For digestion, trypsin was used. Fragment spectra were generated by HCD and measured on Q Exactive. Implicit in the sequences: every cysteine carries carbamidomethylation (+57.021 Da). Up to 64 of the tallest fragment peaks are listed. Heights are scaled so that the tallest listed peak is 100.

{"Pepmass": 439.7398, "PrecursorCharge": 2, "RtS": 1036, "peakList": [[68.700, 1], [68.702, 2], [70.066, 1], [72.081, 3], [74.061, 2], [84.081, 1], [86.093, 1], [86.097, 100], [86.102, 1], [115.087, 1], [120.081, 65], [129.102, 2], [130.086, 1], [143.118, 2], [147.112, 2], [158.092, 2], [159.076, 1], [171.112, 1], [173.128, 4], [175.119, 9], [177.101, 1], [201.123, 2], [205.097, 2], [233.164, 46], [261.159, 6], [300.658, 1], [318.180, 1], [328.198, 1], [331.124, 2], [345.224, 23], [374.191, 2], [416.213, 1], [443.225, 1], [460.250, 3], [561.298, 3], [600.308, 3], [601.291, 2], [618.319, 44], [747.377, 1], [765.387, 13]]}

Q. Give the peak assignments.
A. imm. L/I 86.097, imm. F 120.081, a2 233.164, y6 618.319, y3 345.224, y7 765.387, y1 175.119, b2 261.159, y6-18 600.308, y4 460.250, y5 561.298, y7-18^2 374.191, int(FG) 205.097, y1-17 158.092, imm. T 74.061, int(GTDG) 331.124, int(GI-28) 143.118, y6-17 601.291, y6-18^2 300.658, y7-18 747.377, int(FG-28) 177.101, b3 318.180, int(GT) 159.076, y3-17 328.198, int(GI) 171.112, y4-17 443.225

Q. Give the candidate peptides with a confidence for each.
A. LFGTDGIR (very high)

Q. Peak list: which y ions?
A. y1, y3, y4, y5, y6 and y7.

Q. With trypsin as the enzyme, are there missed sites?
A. No site was missed.

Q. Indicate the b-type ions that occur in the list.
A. b2 and b3.